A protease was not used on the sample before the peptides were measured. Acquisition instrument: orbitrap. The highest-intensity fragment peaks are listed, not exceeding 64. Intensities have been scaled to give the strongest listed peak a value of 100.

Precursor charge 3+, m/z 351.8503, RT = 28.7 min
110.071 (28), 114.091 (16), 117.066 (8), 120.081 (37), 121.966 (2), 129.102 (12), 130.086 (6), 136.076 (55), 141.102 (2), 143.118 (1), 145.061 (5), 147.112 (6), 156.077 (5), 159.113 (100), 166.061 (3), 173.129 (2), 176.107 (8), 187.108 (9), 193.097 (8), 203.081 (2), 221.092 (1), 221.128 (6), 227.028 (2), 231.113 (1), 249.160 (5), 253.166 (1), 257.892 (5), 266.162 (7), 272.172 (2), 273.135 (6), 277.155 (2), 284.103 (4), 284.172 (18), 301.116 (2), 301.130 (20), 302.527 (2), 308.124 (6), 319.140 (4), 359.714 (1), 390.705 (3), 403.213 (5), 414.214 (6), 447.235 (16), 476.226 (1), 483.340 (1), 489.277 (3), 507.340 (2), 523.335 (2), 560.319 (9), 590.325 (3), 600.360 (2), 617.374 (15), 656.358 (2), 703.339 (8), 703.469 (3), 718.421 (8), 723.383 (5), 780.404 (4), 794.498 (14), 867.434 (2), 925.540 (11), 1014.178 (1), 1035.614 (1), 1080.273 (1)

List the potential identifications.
{"SVSGYIYHK": 0.99}

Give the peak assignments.
- 110.071: Imm-H
- 117.066: internal SG-CO
- 129.102: y1-H2O
- 130.086: y1-NH3
- 136.076: Imm-Y
- 145.061: internal SG
- 147.112: y1
- 159.113: a2
- 187.108: b2
- 193.097: internal GY-CO
- 221.092: internal GY
- 249.160: internal YI-CO
- 266.162: y2-H2O
- 273.135: internal YH-CO
- 277.155: internal YI
- 284.172: y2
- 301.130: internal YH
- 308.124: internal SGY
- 390.705: y6++
- 414.214: internal IYH
- 447.235: y3
- 560.319: y4
- 723.383: y5
- 780.404: y6
- 867.434: y7

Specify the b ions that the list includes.
b2.

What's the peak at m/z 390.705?
The signal at m/z 390.705 is annotated y6++: the last 6 residues (GYIYHK), charge 2+.

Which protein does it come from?
Regulator of nonsense transcripts 1 (UPF1, Q92900), residues 447 to 455.